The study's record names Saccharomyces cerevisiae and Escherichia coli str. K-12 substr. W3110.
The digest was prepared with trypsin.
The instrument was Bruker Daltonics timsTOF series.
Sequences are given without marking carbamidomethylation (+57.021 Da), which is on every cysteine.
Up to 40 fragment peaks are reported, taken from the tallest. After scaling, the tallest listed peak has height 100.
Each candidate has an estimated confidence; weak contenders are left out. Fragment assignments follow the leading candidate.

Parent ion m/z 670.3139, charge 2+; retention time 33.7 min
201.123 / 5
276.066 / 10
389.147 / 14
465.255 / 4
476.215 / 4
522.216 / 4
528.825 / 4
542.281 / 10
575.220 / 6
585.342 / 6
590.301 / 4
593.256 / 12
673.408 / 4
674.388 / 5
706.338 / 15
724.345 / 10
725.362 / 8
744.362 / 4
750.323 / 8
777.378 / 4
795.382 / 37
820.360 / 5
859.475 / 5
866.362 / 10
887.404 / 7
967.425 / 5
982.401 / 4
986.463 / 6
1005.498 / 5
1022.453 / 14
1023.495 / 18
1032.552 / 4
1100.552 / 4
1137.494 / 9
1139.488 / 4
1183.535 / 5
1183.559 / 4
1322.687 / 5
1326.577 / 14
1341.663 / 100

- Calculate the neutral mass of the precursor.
  First m/z − 1.00728, then × 2: 1338.613 Da.

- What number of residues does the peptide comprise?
  A total of 12 residues.

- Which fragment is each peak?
  724.345 y6+, 795.382 y7+ +A, 1023.495 y9+ +DL, 1183.535 y10+ +C, 1022.453 b9+, 1137.494 b10+ +D, 706.338 y6-H2O+, 777.378 y7-H2O+, 389.147 internal-CDL, 522.216 internal-DKYD

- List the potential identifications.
  GVCDLADKYDAL - 0.99